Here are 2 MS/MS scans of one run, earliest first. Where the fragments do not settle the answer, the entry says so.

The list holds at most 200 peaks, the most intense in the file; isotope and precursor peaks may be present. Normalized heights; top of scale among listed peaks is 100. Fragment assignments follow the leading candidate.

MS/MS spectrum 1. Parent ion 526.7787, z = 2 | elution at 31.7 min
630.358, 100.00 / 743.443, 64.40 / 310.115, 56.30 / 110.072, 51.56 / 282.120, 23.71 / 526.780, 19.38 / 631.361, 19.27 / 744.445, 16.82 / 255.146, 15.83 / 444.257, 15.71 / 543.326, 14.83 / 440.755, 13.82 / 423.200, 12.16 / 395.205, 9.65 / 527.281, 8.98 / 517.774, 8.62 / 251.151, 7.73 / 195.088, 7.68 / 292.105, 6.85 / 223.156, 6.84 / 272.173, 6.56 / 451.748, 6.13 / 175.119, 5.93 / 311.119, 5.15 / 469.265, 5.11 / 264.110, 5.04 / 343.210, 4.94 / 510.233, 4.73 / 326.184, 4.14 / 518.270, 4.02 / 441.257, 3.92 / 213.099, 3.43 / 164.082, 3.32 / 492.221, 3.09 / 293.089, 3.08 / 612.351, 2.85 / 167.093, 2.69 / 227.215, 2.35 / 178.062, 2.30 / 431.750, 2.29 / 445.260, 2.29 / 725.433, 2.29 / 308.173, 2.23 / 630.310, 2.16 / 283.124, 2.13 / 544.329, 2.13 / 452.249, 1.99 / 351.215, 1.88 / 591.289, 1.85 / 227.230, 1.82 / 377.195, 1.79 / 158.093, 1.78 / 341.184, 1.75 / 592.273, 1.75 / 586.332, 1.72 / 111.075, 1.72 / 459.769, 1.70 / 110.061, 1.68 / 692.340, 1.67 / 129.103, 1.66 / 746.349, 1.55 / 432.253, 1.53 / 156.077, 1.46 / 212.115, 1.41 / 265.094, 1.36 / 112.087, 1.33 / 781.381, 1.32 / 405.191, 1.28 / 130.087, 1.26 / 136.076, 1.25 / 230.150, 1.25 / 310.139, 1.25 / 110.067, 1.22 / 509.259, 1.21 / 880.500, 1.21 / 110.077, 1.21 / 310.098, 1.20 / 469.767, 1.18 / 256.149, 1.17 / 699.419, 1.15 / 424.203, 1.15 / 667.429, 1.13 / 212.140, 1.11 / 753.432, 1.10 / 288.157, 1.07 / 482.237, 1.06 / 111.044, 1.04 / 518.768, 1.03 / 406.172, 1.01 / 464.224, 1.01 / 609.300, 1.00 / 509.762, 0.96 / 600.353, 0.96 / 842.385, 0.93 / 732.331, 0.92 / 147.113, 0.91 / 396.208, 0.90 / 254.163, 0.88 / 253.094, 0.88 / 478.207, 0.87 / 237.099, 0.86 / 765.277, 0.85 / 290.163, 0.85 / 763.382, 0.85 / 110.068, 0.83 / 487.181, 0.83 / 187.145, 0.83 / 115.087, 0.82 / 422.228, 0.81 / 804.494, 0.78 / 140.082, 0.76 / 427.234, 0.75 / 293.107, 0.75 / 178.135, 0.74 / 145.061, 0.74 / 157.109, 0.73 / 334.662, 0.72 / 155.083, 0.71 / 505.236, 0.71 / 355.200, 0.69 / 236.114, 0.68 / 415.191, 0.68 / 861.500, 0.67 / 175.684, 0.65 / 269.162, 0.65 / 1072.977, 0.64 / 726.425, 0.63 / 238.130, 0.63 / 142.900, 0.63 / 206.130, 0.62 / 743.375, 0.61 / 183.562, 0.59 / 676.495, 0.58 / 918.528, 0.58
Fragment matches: 175.12 is y1 +R | 272.17 is y2 +P | 343.21 is y3 +A | 444.26 is y4 +T | 543.33 is y5 +V | 630.36 is y6 +S | 743.44 is y7 +L | 880.50 is y8 +H | 440.76 is y8++ | 469.27 is y9++ +G | 310.12 is b3 +N(+0.98)GH | 423.20 is b4 +L | 510.23 is b5 +S | 609.30 is b6 +V | 781.38 is b8 +TA | 157.11 is y1-H2O | 158.09 is y1-NH3 | 254.16 is y2-H2O | 255.15 is y2-NH3 | 326.18 is y3-NH3 | 427.23 is y4-NH3 | 612.35 is y6-H2O | 725.43 is y7-H2O | 431.75 is y8-H2O++ | 292.11 is b3-H2O | 293.09 is b3-NH3 | 405.19 is b4-H2O | 406.17 is b4-NH3 | 492.22 is b5-H2O | 591.29 is b6-H2O | 592.27 is b6-NH3 | 692.34 is b7-H2O | 763.38 is b8-H2O | 145.06 is a2 | 282.12 is a3 | 395.21 is a4 | 482.24 is a5 | 517.77 is p-H2O++ | 526.78 is p++ | 167.09 is int. GH-CO | 195.09 is int. GH | 223.16 is int. HL-CO | 251.15 is int. HL | 288.16 is int. SVT | 308.17 is int. GHL | 110.07 is Imm-H | 112.09 is Imm-R-NH3 | 111.08 is Imm-H 13C | 256.15 is y2-NH3 13C | 283.12 is a3 13C | 293.11 is b3-H2O 13C | 311.12 is b3 13C | 396.21 is a4 13C | 424.20 is b4 13C | 432.25 is y8-H2O++ 13C | 441.26 is y8++ 13C | 445.26 is y4 13C | 469.77 is y9++ 13C | 527.28 is p++ 13C | 544.33 is y5 13C | 631.36 is y6 13C | 744.45 is y7 13C
Rank 1: N(+0.98)GHLSVTAPR
Est. probability: 0.99
Other candidates: none in contention
Elemental formula: C44H73N15O15 | Calculated mass: 1051.5411 Da | Explained intensity: 86%

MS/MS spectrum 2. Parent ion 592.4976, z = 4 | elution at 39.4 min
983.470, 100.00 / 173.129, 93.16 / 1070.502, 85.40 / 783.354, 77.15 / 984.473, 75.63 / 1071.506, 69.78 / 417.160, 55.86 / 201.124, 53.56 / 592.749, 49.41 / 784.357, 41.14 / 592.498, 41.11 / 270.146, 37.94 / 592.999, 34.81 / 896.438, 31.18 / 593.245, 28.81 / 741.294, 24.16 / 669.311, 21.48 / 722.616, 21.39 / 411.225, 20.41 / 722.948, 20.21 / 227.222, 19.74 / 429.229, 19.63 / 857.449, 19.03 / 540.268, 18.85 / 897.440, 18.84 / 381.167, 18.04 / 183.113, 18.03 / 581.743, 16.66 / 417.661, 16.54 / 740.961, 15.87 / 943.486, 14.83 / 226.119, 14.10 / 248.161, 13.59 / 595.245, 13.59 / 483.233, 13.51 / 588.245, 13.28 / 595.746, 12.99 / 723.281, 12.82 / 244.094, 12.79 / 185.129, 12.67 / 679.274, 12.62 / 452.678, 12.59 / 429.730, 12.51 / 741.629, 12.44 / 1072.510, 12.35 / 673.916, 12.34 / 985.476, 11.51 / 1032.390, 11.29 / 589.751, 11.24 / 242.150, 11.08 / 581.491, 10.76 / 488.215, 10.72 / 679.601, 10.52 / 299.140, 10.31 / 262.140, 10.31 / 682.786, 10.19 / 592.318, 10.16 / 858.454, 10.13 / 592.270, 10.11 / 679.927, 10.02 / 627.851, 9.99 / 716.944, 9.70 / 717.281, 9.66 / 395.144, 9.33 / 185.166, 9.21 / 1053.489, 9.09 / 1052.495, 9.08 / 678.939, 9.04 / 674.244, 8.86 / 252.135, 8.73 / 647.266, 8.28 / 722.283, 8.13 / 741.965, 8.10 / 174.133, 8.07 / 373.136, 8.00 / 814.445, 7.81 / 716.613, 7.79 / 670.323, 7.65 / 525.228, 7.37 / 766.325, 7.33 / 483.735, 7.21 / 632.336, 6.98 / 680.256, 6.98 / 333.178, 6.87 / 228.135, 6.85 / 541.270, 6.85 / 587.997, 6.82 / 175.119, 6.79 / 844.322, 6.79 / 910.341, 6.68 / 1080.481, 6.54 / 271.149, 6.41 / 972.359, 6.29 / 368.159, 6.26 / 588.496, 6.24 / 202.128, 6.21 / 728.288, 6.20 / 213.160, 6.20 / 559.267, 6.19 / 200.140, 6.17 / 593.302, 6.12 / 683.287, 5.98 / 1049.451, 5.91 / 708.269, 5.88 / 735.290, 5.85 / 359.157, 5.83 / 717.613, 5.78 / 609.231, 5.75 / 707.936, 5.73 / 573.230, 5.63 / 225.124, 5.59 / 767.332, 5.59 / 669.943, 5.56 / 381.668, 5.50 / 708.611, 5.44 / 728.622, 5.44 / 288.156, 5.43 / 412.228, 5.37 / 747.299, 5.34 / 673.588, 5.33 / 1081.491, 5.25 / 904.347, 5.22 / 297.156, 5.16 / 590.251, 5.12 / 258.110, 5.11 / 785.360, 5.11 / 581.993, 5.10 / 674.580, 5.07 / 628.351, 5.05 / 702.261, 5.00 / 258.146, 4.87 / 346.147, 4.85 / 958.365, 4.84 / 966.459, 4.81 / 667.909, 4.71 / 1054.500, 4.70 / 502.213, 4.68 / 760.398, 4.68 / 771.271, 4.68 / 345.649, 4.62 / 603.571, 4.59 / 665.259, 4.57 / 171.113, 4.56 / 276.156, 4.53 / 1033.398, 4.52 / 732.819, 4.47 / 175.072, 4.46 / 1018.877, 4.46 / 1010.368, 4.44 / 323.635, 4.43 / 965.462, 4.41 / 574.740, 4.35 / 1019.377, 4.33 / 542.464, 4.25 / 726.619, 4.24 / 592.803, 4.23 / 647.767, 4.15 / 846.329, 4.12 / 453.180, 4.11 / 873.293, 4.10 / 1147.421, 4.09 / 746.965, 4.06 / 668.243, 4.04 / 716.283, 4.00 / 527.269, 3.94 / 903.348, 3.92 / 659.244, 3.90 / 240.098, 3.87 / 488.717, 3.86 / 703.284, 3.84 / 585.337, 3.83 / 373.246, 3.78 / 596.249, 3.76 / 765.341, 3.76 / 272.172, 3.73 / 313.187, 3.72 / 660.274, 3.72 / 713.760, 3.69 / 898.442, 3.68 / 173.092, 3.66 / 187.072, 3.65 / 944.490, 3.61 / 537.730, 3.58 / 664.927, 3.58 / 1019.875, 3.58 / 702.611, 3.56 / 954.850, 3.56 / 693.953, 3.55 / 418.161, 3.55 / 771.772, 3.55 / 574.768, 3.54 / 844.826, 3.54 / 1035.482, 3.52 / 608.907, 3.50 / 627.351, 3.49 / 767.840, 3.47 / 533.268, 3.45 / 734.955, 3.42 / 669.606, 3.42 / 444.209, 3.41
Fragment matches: 262.14 is y2 +DK | 333.18 is y3 +A | 1049.45 is y9 | 525.23 is y9++ | 589.75 is y10++ +E | 647.27 is y11++ +D | 682.79 is y12++ +A | 844.32 is y15++ +D[+37.9469]AV | 608.91 is y16+++ +H | 728.29 is y19+++ +QET | 574.74 is y20++++ +I | 185.13 is b2 +AI | 313.19 is b3 +Q | 417.16 is b7++ | 904.35 is b8 +A | 452.68 is b8++ | 502.21 is b9++ +V | 537.73 is b10++ +A | 595.25 is b11++ +D | 603.57 is b16+++ | 678.94 is b18+++ +PE | 702.61 is b19+++ +A | 740.96 is b20+++ +D | 444.21 is y4-H2O | 679.27 is b13-H2O++ | 588.00 is p-H2O++++ | 588.25 is p-NH3++++ | 592.50 is p++++ | 417.66 is b7++ 13C | 418.16 is b7++ 13C2 | 453.18 is b8++ 13C | 588.50 is p-NH3++++ 13C | 590.25 is y10++ 13C | 592.75 is p++++ 13C | 593.00 is p++++ 13C2 | 593.25 is p++++ 13C3 | 595.75 is b11++ 13C | 596.25 is b11++ 13C2 | 647.77 is y11++ 13C | 683.29 is y12++ 13C | 728.62 is y19+++ 13C | 741.29 is b20+++ 13C | 741.63 is b20+++ 13C2 | 741.97 is b20+++ 13C3 | 844.83 is y15++ 13C
Rank 1: AIQETHDAVADEGQC(+45.99)RPEADK with a calcium ion in place of two protons (+37.947 Da) (unlocalised)
Est. probability: 0.40
Other candidates: none in contention

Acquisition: The sample is from Danio rerio. Protease for the digest: trypsin. Precursors were fragmented using HCD.